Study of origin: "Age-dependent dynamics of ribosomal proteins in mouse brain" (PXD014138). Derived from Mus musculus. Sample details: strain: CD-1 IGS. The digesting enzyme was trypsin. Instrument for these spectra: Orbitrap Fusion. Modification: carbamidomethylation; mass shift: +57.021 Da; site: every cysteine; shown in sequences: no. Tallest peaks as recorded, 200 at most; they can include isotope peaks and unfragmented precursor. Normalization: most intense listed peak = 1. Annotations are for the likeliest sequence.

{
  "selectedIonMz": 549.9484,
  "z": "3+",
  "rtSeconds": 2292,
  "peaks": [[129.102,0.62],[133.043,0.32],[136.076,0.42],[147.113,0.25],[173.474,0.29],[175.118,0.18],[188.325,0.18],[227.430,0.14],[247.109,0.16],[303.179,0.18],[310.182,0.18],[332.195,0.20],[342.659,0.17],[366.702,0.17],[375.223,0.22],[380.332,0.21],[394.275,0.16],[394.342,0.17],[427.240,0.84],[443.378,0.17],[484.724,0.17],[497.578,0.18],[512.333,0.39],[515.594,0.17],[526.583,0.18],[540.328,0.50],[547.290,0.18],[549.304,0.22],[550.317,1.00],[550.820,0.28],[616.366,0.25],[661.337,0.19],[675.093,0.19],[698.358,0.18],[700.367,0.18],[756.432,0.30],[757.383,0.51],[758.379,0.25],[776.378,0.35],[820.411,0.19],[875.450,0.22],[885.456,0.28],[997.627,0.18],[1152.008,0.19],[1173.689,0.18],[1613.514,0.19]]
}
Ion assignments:
147.113	y1 +K
375.223	y3 +VE
616.366	y6 +AAV
820.411	y8 +GM(ox)
427.240	b4
540.328	b5 +L
700.367	b6 +C
757.383	b7 +G
129.102	y1-H2O
512.333	a5
133.043	immonium C(cam)
Candidates: {"RAAQLCGAGM(ox)AAVVEK": "secure"}
PTMs: oxidation on M10
Elemental formula: C67H118N22O22S2
Calculated monoisotopic mass: 1646.8232 Da
Precursor error: +0.1 ppm
Matched intensity: 35%
From protein: Hexokinase-1 (Hk1, P17710)
Species: Mus musculus
Precursor neutral mass: 1646.823 Da